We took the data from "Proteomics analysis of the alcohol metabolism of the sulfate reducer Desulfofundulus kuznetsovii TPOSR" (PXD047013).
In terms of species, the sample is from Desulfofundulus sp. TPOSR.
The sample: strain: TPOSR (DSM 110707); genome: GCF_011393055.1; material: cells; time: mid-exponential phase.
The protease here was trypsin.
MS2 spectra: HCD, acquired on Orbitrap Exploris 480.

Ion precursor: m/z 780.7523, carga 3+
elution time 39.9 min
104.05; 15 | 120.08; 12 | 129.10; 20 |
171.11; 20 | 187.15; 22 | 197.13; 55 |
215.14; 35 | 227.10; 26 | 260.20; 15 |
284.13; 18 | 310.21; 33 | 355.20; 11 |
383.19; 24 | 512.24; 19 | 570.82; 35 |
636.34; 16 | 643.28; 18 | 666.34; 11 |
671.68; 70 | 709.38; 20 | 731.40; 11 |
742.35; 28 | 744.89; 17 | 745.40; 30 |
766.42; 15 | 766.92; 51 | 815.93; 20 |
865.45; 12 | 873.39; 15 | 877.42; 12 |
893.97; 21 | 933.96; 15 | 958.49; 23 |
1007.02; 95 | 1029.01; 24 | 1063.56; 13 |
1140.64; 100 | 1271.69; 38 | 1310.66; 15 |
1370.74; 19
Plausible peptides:
1. ITLPEGVEMVMPGDNVRLEIK - 0.99
Modifications: none
Calculated monoisotopic mass: 2339.2229 Da
Share of listed intensity explained: 73%
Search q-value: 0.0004
Precursor neutral mass: 2339.235 Da
Stretches of unproven order: I1-T2, E8-M9, P12-E19, I20-K21
Explained peaks: 104.05 imm M, 129.10 y(1)-H2O, 187.15 a(2), 197.13 b(2)-H2O, 215.14 b(2), 227.10 int. PE, 260.20 y(2), 284.13 int. PEG, 310.21 b(3)-H2O, 383.19 int. PEGV, 512.24 int. PEGVE, 570.82 y(10)²⁺, 636.34 y(11)²⁺, 643.28 int. PEGVEM, 671.68 y(18)³⁺, 709.38 y(19)³⁺, 815.93 y(14)²⁺, 865.45 y(15)²⁺, 893.97 y(16)²⁺, 958.49 y(17)²⁺, 1007.02 y(18)²⁺, 1063.56 y(19)²⁺, 1140.64 y(10), 1271.69 y(11), 1370.74 y(12)